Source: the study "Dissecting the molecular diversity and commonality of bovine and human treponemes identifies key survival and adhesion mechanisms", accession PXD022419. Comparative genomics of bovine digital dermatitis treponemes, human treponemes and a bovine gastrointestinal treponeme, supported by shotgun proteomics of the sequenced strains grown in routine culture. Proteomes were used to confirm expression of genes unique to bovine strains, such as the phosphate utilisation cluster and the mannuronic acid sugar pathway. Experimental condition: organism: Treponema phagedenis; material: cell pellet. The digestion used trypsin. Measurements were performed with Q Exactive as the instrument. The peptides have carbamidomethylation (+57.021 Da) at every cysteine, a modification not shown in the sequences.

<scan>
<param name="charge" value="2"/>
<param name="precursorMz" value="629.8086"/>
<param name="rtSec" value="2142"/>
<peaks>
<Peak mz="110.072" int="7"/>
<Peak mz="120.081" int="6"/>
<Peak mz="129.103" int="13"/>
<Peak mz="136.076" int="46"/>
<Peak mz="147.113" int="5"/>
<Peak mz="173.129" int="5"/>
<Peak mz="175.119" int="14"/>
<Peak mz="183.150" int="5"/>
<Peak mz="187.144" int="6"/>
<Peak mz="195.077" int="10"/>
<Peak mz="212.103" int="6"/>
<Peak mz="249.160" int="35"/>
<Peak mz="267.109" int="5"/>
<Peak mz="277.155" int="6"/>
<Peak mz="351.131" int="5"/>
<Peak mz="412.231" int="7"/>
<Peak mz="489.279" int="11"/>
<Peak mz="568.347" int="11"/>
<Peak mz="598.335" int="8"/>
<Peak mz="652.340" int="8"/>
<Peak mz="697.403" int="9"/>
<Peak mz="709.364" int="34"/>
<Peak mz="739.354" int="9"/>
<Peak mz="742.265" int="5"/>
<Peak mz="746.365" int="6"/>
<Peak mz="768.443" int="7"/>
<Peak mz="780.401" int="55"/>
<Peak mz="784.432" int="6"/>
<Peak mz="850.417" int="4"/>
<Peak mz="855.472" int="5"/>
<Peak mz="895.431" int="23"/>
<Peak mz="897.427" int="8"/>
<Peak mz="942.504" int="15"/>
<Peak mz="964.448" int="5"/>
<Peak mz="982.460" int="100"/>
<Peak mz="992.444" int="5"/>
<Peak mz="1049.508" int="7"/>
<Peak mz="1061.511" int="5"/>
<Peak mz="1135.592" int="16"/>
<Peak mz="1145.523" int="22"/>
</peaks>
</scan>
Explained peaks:
Y immonium 136.076
y1 175.119
a2 249.160
b2 277.155
y5 489.279
y6 652.340
y7 709.364
y8 780.401
y9 895.431
y10-H2O 964.448
y10 982.460
y11 1145.523
Ranking:
* IYSDAGYGSGIR (prob. 99%)
Formula: C55H83N15O19
Calculated monoisotopic mass: 1257.5990 Da
Share of listed intensity explained: 63%
Bonds covered: 8 of 11
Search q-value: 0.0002
Observed mass: 1257.603 Da